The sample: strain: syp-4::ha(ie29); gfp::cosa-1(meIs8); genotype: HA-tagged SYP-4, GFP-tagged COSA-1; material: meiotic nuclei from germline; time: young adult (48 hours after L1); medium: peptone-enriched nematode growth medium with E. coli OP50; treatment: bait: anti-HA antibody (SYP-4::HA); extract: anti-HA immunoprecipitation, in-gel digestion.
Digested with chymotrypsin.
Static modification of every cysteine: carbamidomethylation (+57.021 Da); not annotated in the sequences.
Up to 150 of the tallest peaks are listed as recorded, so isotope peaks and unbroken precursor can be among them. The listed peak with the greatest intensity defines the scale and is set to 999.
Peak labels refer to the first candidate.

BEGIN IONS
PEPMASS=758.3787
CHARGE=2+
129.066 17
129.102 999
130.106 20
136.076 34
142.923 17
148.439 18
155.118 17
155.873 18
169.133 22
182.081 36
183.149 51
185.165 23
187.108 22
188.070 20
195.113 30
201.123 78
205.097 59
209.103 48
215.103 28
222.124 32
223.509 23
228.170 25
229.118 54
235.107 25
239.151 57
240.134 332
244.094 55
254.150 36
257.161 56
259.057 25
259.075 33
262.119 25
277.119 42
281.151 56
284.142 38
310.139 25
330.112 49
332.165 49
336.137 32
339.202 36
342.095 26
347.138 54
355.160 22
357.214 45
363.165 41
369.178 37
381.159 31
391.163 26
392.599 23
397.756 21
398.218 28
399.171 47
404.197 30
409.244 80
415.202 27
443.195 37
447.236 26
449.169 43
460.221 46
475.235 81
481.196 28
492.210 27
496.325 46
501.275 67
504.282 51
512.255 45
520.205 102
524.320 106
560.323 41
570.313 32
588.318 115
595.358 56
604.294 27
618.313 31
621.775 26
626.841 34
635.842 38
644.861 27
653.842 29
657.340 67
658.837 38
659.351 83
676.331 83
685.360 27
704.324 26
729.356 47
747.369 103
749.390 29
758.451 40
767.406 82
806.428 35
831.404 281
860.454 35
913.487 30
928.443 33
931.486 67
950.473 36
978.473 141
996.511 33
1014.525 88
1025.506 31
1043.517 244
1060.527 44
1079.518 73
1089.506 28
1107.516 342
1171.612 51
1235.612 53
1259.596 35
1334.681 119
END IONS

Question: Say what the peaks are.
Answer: y1 (182.08), y2 (281.15), y3 (409.24), y5 (685.36), y8 (928.44), y11 (1259.60), b2 (257.16), b3 (404.20), b4 (475.24), b5 (588.32), b6 (659.35), b8 (831.40), b9 (978.47), b10 (1107.52), b11 (1235.61), b11++ (618.31), b12 (1334.68), b2-H2O (239.15), b2-NH3 (240.13), b5-CH4SO (524.32), b5-H2O (570.31), b6-CH4SO (595.36), b8-CH4SO (767.41), b10-CH4SO (1043.52), b10-H2O (1089.51), b11-CH4SO (1171.61), b12-H2O++ (658.84), a4 (447.24), a5 (560.32), a9 (950.47), a10 (1079.52), internal AGD (244.09), internal M(ox)AI (332.17), internal EKV-H2O (339.20), internal QM(ox)A (347.14), internal EKV (357.21), internal AGDF (391.16), internal GDFE (449.17), internal QM(ox)AI (460.22), internal FEKV (504.28), Y immonium (136.08)

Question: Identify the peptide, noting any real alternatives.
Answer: KQM(ox)AIAGDFEKVY
Match confidence: 0.99